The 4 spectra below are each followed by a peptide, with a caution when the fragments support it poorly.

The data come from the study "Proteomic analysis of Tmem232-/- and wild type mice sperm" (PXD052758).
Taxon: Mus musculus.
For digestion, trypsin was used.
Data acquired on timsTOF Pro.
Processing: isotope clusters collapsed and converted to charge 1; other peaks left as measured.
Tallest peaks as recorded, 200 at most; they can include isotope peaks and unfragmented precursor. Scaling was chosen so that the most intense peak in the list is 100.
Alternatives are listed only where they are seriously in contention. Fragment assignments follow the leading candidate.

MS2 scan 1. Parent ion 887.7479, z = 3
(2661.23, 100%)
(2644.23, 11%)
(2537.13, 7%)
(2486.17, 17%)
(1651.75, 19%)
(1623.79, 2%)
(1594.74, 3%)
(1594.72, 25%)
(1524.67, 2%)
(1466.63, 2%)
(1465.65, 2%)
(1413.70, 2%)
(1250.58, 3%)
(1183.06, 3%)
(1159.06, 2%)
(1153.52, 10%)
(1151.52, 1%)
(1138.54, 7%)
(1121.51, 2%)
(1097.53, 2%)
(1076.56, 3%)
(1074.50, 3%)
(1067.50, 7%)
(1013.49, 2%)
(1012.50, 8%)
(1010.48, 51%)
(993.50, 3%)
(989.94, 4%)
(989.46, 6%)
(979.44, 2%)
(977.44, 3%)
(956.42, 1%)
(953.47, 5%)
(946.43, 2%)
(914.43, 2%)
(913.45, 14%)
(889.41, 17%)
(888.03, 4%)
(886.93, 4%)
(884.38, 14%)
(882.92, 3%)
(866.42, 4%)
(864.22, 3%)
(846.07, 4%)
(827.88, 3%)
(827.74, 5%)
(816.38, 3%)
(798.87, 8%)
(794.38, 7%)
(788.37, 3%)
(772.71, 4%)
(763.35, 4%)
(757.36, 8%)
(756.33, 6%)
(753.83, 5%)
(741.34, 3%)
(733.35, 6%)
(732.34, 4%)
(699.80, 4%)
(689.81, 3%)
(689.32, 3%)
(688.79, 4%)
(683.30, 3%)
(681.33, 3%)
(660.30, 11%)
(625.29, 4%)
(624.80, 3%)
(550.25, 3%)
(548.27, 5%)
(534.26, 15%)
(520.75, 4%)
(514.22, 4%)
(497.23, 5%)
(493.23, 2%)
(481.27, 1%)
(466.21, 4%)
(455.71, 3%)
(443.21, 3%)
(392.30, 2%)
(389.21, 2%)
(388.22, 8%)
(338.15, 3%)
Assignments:
| m/z | ion |
|---|---|
| 388.22 | y4 |
| 497.23 | y11-NH3^2+ |
| 534.26 | y12^2+ |
| 660.30 | b15^2+ |
| 741.34 | y8-H2O |
| 753.83 | b17-NH3^2+ |
| 756.33 | b8 |
| 816.38 | y9 |
| 884.38 | b10 |
| 889.41 | y20^2+ |
| 913.45 | y10 |
| 914.43 | b21-H2O^2+ |
| 953.47 | y22^2+ |
| 1010.48 | y11 |
| 1067.50 | y12 |
| 1121.51 | y13-NH3 |
| 1138.54 | y13 |
| 1151.52 | b13 |
| 1413.70 | y16 |
| 1594.72 | b18 |
| 1651.75 | b19 |
| 2661.23 | precursor |
Putative IDs: {"GAP(+15.99)GDRGEAGPP(+15.99)GPAGFAGPPGADGQP(+15.99)GAK": "35%"}
Observed mass: 2660.222 Da

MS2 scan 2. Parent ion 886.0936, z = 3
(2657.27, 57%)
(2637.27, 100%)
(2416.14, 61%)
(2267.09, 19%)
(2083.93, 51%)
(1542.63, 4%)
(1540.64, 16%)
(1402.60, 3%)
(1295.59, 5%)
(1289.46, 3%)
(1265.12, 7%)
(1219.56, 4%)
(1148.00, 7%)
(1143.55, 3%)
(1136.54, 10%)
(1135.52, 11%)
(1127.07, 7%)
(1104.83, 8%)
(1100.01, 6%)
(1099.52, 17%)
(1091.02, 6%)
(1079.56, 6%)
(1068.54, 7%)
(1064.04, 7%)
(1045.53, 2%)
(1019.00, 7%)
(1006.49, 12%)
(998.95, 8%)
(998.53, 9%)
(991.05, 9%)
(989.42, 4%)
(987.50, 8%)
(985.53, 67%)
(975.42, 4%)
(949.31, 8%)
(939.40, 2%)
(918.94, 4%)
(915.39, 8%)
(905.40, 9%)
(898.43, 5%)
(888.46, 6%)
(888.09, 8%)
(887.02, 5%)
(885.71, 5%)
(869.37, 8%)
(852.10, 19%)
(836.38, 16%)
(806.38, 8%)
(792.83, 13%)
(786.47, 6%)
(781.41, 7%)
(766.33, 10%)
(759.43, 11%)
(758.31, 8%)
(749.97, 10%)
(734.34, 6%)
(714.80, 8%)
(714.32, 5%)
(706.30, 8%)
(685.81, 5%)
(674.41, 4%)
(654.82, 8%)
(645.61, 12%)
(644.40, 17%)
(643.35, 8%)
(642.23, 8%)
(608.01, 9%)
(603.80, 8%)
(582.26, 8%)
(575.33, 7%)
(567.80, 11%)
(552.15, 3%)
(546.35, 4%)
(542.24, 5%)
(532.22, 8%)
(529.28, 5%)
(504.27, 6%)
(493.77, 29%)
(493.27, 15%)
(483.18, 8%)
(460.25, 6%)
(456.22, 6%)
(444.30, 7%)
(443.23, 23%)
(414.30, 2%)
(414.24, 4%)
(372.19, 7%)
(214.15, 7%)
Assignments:
| m/z | ion |
|---|---|
| 214.15 | a2 |
| 372.19 | b3-NH3 |
| 443.23 | b4-NH3 |
| 460.25 | b4 |
| 493.27 | y9^2+ |
| 643.35 | b6-NH3 |
| 644.40 | y6 |
| 759.43 | y7 |
| 888.46 | y8 |
| 918.94 | y17^2+ |
| 985.53 | y9 |
| 998.95 | y18^2+ |
| 1540.64 | b14-H2O |
| 2083.93 | y19 |
Putative IDs: {"QLFALSC(+57.02)AAEEQGMLPEDLSGVIR plus a sodium ion in place of a proton (+21.982 Da), site not determined": "40%"}
Observed mass: 2655.259 Da

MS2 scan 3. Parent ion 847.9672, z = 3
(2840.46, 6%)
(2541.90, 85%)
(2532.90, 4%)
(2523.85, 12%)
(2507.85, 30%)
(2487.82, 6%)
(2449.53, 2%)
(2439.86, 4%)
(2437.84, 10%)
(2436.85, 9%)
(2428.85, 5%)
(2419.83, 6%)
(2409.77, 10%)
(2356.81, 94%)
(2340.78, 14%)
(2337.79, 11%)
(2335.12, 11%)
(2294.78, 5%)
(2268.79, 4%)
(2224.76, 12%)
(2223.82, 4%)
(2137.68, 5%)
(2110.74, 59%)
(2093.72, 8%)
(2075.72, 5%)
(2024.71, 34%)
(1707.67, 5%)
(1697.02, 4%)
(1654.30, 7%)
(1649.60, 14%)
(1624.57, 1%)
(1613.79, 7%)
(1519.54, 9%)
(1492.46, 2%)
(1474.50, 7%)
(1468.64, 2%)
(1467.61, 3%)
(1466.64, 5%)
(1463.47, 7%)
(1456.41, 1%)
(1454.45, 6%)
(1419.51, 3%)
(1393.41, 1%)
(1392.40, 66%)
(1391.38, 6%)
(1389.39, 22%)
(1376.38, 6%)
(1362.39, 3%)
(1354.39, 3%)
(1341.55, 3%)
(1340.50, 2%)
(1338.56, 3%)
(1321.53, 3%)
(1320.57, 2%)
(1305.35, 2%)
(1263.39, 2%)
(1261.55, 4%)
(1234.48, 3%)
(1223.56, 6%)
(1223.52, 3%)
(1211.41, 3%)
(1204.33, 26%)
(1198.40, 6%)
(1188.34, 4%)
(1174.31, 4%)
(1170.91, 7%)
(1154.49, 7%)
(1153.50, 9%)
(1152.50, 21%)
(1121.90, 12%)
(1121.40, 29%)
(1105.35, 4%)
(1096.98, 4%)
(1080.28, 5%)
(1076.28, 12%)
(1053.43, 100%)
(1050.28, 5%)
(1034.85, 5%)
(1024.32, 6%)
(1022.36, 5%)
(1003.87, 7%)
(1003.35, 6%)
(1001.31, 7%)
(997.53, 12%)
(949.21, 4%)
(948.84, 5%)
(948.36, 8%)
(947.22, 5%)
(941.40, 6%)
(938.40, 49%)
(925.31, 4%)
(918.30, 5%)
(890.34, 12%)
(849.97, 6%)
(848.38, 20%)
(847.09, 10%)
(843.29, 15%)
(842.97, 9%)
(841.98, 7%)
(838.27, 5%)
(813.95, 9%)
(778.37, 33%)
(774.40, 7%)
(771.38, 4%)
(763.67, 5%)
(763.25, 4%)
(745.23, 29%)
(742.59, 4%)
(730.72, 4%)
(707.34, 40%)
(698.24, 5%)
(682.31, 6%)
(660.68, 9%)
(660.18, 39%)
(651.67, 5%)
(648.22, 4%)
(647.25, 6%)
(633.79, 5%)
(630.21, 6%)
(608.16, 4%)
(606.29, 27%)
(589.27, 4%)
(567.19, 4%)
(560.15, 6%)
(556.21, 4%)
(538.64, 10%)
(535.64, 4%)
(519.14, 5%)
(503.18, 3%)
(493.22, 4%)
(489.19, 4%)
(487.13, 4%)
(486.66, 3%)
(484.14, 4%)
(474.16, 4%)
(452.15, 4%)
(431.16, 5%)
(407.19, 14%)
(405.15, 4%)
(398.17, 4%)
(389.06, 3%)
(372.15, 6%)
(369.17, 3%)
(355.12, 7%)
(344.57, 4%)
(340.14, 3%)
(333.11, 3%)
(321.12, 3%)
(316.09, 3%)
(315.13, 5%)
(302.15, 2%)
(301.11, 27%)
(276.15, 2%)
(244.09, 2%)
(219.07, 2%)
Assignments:
| m/z | ion |
|---|---|
| 276.15 | y2 |
| 301.11 | b3 |
| 315.13 | internal-QDA |
| 372.15 | internal-QQD |
| 407.19 | y3 |
| 589.27 | y5-NH3 |
| 606.29 | y5 |
| 630.21 | b6-H2O |
| 648.22 | b6 |
| 707.34 | y6 |
| 778.37 | y7 |
| 841.98 | precursor-H2O^3+ |
| 938.40 | y8 |
| 1003.35 | y17-H2O^2+ |
| 1003.87 | y17-NH3^2+ |
| 1053.43 | y9 |
| 1076.28 | b9 |
| 1121.40 | y19^2+ |
| 1121.90 | y19^2+ isotope |
| 1152.50 | y10 |
| 1153.50 | y10 isotope |
| 1204.33 | b10 |
| 1223.56 | y11 |
| 1320.57 | y12-H2O |
| 1321.53 | y12-NH3 |
| 1338.56 | y12 |
| 1466.64 | y13 |
| 2093.72 | y18-NH3 |
| 2110.74 | y18 |
| 2223.82 | y19-H2O |
| 2224.76 | y19-NH3 |
| 2356.81 | y20 |
| 2541.90 | precursor |
Putative IDs: {"NADMSEDM(+15.99)QQDAVDC(+57.02)ATQAMEK with a calcium ion in place of two protons (+37.947 Da) (unlocalised)": "85%"}
Observed mass: 2540.880 Da

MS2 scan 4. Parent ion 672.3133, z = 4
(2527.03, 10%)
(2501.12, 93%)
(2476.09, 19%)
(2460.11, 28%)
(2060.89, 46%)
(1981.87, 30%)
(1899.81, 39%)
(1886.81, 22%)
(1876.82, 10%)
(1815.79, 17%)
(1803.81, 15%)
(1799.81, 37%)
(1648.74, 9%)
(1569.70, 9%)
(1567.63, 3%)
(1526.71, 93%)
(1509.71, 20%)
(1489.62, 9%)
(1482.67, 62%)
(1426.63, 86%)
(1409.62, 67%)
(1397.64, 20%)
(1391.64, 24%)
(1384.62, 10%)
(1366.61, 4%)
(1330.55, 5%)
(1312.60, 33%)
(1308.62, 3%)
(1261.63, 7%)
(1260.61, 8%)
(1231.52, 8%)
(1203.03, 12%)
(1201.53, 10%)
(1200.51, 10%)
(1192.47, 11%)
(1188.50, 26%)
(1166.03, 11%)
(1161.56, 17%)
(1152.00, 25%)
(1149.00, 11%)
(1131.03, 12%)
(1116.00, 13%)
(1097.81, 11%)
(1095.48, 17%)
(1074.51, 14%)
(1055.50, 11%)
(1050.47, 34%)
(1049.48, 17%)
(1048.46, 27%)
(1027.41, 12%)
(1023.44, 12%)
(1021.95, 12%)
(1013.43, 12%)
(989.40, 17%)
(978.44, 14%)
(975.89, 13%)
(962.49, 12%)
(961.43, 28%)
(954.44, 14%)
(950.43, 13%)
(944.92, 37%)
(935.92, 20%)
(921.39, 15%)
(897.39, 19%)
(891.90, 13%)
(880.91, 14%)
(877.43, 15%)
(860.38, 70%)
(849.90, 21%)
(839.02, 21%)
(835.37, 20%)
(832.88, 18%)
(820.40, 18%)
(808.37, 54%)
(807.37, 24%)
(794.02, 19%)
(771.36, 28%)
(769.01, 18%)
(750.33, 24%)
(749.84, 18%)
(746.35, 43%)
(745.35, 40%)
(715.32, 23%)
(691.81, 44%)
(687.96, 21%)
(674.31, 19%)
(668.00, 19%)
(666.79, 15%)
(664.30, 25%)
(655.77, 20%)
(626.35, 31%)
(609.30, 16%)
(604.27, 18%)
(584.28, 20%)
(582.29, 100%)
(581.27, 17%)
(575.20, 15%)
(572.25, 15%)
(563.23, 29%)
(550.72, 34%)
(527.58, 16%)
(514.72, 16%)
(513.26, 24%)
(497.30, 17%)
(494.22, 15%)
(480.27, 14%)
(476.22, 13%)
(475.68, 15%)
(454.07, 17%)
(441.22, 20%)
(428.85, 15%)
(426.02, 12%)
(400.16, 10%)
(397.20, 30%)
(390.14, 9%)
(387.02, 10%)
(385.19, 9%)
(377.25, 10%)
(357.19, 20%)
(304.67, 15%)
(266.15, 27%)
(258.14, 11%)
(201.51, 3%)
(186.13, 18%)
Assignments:
| m/z | ion |
|---|---|
| 186.13 | b2 |
| 266.15 | b3-NH3 |
| 304.67 | b6-H2O^2+ |
| 357.19 | b7^2+ |
| 397.20 | y3 |
| 494.22 | y4-NH3 |
| 497.30 | b5 |
| 581.27 | y10^2+ |
| 582.29 | y5 |
| 626.35 | b6 |
| 655.77 | b13-NH3^2+ |
| 664.30 | b13^2+ |
| 745.35 | y6 |
| 860.38 | y7 |
| 891.90 | y16-NH3^2+ |
| 961.43 | y8 |
| 978.44 | y18-H2O^2+ |
| 1021.95 | y19-H2O^2+ |
| 1048.46 | y9 |
| 1095.48 | b11 |
| 1152.00 | y21^2+ |
| 1161.56 | y10 |
| 1260.61 | y11 |
| 1409.62 | b14-NH3 |
| 1426.63 | b14 |
| 1799.81 | y16 |
| 1886.81 | y17 |
| 2060.89 | y19 |
| 2501.12 | y23 |
Putative IDs: {"GKPTLESSSDAMTVVLSTDYANSYK + a sodium ion in place of a proton (+21.982 Da) (site open)": "90%"}
Observed mass: 2685.224 Da